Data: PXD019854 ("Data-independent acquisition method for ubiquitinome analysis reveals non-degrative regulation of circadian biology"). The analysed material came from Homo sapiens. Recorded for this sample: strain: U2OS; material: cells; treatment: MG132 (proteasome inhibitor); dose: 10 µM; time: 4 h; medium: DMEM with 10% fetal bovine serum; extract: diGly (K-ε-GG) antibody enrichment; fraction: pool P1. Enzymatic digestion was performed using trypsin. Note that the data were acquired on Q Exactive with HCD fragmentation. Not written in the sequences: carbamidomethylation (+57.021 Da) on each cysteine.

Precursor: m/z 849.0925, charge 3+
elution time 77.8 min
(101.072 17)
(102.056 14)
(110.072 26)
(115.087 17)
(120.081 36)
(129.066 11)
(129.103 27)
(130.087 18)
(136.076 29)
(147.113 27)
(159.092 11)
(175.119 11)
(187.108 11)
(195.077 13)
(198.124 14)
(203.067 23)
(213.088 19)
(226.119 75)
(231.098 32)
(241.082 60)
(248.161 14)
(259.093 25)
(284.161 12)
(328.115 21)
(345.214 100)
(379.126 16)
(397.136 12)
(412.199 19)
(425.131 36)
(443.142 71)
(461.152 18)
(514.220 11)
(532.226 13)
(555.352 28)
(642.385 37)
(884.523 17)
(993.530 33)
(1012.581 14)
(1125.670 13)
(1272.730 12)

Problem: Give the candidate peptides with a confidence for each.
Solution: EESDVPQWSSQFLQK[GG]SPLPTK
Conf.: 99%
Close rivals: none found

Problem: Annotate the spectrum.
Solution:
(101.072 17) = immonium Q
(102.056 14) = a1
(110.072 26) = unassigned
(115.087 17) = unassigned
(120.081 36) = immonium F
(129.066 11) = unassigned
(129.103 27) = y1-H2O
(130.087 18) = y1-NH3
(136.076 29) = unassigned
(147.113 27) = y1
(159.092 11) = immonium W
(175.119 11) = unassigned
(187.108 11) = unassigned
(195.077 13) = unassigned
(198.124 14) = internal-PQ-CO
(203.067 23) = internal-SD
(213.088 19) = unassigned
(226.119 75) = internal-PQ
(231.098 32) = a2
(241.082 60) = b2-H2O
(248.161 14) = y2
(259.093 25) = b2
(284.161 12) = unassigned
(328.115 21) = b3-H2O
(345.214 100) = y3
(379.126 16) = unassigned
(397.136 12) = unassigned
(412.199 19) = internal-PQW
(425.131 36) = unassigned
(443.142 71) = b4-H2O
(461.152 18) = b4
(514.220 11) = unassigned
(532.226 13) = unassigned
(555.352 28) = y5
(642.385 37) = y6
(884.523 17) = y7
(993.530 33) = y16²⁺
(1012.581 14) = y8
(1125.670 13) = y9
(1272.730 12) = y10

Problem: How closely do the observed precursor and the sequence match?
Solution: Calc. m/z 849.0905, error +2.4 ppm.

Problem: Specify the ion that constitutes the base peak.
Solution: The signal at m/z 345.214 is annotated y3: the last 3 residues (PTK), charge 1+.

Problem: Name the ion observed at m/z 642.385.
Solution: m/z 642.385 = y6; the last 6 residues (SPLPTK), charge 1+.

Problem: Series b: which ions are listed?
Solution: b2 and b4.